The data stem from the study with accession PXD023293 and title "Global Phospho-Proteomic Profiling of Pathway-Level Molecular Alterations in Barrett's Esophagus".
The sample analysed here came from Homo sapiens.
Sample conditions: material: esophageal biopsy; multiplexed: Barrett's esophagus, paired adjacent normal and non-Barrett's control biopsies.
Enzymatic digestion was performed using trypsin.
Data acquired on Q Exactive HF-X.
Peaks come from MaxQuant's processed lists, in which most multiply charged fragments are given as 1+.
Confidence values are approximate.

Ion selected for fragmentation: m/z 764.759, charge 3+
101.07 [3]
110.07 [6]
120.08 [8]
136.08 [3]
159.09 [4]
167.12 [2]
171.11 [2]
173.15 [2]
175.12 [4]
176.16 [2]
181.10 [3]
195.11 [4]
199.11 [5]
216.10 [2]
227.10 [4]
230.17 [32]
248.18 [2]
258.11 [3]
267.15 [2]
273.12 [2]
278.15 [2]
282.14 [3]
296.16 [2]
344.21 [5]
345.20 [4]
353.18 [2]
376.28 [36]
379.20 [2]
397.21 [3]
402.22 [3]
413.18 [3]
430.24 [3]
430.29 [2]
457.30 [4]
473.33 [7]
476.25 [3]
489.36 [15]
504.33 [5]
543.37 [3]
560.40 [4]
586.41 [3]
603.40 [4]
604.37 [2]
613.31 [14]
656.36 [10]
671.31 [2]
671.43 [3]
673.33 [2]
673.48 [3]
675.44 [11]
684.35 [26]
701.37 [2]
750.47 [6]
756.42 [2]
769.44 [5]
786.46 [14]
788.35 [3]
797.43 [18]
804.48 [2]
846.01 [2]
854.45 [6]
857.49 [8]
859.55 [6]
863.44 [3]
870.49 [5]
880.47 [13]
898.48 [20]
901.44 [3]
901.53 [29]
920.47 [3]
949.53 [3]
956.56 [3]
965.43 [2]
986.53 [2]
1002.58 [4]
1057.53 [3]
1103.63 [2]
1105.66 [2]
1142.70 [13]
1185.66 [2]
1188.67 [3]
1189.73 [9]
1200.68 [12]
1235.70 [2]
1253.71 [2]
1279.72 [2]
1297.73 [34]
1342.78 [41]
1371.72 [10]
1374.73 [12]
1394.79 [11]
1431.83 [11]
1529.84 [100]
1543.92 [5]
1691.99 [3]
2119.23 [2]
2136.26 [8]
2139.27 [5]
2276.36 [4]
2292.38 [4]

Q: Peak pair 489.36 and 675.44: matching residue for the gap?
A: The residue mass of tryptophan (W) is 186.08, which matches the gap of 186.08.

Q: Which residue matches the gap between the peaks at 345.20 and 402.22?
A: Gap of 57.02 observed, consistent with residue mass 57.02 for glycine (G).

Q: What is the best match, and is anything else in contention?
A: [TMT6plex]-DGPNALTPPPTTPEWIK[TMT6plex]
Assignment confidence: very strong, 99%

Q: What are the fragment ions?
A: 159.09 W immonium | 230.17 intact tag | 278.15 int. TPP-H2O | 296.16 int. TPP | 345.20 b(1)+ | 376.28 y(1)+ | 397.21 int. PPTT | 402.22 b(2)+ | 413.18 int. PEW | 489.36 y(2)+ | 613.31 b(4)+ | 656.36 a(5)+ | 675.44 y(3)+ | 684.35 b(5)+ | 769.44 a(6)+ | 797.43 b(6)+ | 804.48 y(4)+ | 870.49 a(7)+ | 880.47 b(7)-H2O+ | 898.48 b(7)+ | 901.53 y(5)+ | 1002.58 y(6)+ | 1103.63 y(7)+ | 1200.68 y(8)+ | 1279.72 y(9)-H2O+ | 1297.73 y(9)+ | 1394.79 y(10)+